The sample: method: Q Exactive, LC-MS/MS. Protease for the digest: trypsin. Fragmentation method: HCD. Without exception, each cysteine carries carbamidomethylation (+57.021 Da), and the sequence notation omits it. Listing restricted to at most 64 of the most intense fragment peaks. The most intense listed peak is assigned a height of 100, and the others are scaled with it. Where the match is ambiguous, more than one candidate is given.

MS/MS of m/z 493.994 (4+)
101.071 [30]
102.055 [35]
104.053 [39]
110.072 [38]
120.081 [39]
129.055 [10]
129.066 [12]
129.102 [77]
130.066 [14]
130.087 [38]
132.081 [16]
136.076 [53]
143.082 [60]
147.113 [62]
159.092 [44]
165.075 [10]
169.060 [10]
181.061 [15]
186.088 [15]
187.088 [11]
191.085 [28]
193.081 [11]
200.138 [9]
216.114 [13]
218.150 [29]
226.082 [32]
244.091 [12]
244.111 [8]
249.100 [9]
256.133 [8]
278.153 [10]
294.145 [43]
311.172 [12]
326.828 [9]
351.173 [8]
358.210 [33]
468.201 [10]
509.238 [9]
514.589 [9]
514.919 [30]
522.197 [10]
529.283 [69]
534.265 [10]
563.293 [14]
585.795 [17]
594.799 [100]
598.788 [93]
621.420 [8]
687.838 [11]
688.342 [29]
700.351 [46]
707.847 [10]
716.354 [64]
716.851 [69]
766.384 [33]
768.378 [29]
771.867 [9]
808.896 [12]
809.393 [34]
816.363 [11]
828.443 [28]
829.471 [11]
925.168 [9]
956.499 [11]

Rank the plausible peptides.
1) ENLGQGWMTQKHERMK (99%)

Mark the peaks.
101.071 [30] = immonium Q
102.055 [35] = a1
104.053 [39] = immonium M
110.072 [38] = immonium H
120.081 [39] = n/a
129.055 [10] = n/a
129.066 [12] = n/a
129.102 [77] = y1-H2O
130.066 [14] = n/a
130.087 [38] = y1-NH3
132.081 [16] = n/a
136.076 [53] = n/a
143.082 [60] = n/a
147.113 [62] = y1
159.092 [44] = immonium W
165.075 [10] = n/a
169.060 [10] = n/a
181.061 [15] = n/a
186.088 [15] = internal-GQ
187.088 [11] = n/a
191.085 [28] = n/a
193.081 [11] = n/a
200.138 [9] = n/a
216.114 [13] = n/a
218.150 [29] = n/a
226.082 [32] = b2-H2O
244.091 [12] = b2
244.111 [8] = n/a
249.100 [9] = n/a
256.133 [8] = n/a
278.153 [10] = y2
294.145 [43] = n/a
311.172 [12] = n/a
326.828 [9] = n/a
351.173 [8] = n/a
358.210 [33] = n/a
468.201 [10] = n/a
509.238 [9] = n/a
514.589 [9] = n/a
514.919 [30] = n/a
522.197 [10] = n/a
529.283 [69] = y8++
534.265 [10] = n/a
563.293 [14] = y4
585.795 [17] = y9-H2O++
594.799 [100] = y9++
598.788 [93] = n/a
621.420 [8] = n/a
687.838 [11] = y10++
688.342 [29] = n/a
700.351 [46] = y5
707.847 [10] = y11-NH3++
716.354 [64] = y11++
716.851 [69] = y11++ isotope
766.384 [33] = n/a
768.378 [29] = n/a
771.867 [9] = y12-NH3++
808.896 [12] = y13++
809.393 [34] = n/a
816.363 [11] = n/a
828.443 [28] = y6
829.471 [11] = n/a
925.168 [9] = n/a
956.499 [11] = y7

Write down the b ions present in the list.
b2.